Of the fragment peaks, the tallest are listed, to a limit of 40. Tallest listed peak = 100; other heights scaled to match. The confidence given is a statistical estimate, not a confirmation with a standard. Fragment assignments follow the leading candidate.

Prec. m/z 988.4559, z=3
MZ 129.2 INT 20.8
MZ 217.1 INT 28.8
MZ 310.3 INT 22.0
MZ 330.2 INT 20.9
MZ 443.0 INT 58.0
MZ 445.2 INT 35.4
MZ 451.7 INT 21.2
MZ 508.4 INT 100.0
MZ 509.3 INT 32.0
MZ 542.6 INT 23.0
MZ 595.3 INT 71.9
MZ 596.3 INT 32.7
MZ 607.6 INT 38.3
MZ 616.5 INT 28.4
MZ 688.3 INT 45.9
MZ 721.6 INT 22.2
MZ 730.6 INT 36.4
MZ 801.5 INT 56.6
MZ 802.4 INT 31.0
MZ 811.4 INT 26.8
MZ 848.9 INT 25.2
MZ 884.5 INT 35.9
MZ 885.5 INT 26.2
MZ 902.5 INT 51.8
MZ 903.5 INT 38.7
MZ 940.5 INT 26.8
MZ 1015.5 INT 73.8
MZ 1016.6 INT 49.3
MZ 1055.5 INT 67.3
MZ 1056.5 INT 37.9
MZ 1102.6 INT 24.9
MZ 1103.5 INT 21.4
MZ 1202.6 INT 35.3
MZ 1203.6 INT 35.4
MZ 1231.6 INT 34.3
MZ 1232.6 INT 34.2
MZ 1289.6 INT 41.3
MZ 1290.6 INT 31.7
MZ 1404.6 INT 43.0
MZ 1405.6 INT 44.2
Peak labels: y2 310.3; y4 508.4; y5 595.3; y7 811.4; y8 940.5; y9 1055.5; y10 1202.6; y11 1289.6; y12 1404.6; b6 688.3; b7 801.5; b8 902.5; b8++ 451.7; b9 1015.5; b10 1102.6; b11 1231.6; b11++ 616.5; b13++ 730.6; y1-H2O 129.2; b8-H2O 884.5; b13-H2O++ 721.6; y4 isotope 509.3; y5 isotope 596.3; b7 isotope 802.4; b9 isotope 1016.6; y9 isotope 1056.5; b10 isotope 1103.5; y11 isotope 1290.6; y12 isotope 1405.6
Best match: QRSNSDITISELDVDSFDECISPTYK with an M+1 precursor, probability 0.60; alternatively Q(+0.98)RSNSDITISELDVDSFDECISPTYK, probability 0.20

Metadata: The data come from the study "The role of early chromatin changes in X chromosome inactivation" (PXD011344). Sample species: Mus musculus. The sample: strain: TX1072 female embryonic stem cell line or derived clone; material: embryonic stem cell nuclear extract; extract: anti-FLAG immunoprecipitation, on-bead digest. The sample was digested using trypsin. The fragmentation method was HCD, and the measurements were made on Orbitrap Fusion. Fragments were measured at unit resolution, so match them within 0.5 m/z.